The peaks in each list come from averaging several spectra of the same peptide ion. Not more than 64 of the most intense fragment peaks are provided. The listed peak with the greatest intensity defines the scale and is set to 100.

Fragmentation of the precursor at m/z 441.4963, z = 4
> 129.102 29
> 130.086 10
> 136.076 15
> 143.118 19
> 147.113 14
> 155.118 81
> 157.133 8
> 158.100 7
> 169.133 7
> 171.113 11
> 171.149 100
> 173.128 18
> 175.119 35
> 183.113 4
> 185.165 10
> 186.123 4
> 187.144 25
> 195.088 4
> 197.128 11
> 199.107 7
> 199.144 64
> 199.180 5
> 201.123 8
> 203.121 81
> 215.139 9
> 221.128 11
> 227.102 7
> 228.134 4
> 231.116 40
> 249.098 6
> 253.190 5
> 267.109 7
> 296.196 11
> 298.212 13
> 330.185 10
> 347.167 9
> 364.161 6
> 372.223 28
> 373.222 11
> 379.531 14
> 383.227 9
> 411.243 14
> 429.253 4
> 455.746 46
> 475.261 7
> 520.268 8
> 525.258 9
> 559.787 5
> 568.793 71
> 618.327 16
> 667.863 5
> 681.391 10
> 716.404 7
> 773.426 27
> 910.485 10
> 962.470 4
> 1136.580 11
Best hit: VMVVVVPEHGGALKGDR, very high
Modified residues: none; Chemical formula: C77H131N23O22S; Protein: Cellulose biosynthesis protein BcsG (bcsG, P37659); Location: 435-451; Organism: Escherichia coli; Order taken from the database: V1-M2, G11-L13, G15-D16
Peaks accounted for: 169.133 -> VP-CO internal; 171.149 -> VV-CO internal; 175.119 -> y1; 186.123 -> KG internal; 195.088 -> HG internal; 197.128 -> VP internal; 199.107 -> PE-CO internal; 199.144 -> VV internal; 203.121 -> a2; 227.102 -> PE internal; 231.116 -> b2; 249.098 -> EH-H2O internal; 267.109 -> EH internal; 296.196 -> VVP internal; 298.212 -> VVV internal; 330.185 -> b3; 347.167 -> y3; 364.161 -> PEH internal; 379.531 -> y11³⁺; 411.243 -> b4-H2O; 429.253 -> b4; 455.746 -> y9²⁺; 475.261 -> y4; 520.268 -> y10²⁺; 559.787 -> y11-H2O²⁺; 568.793 -> y11²⁺; 618.327 -> y12²⁺; 667.863 -> y13²⁺; 716.404 -> y7; 773.426 -> y8; 910.485 -> y9; 1136.580 -> y11

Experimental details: Taxon: Escherichia coli. These are HCD spectra.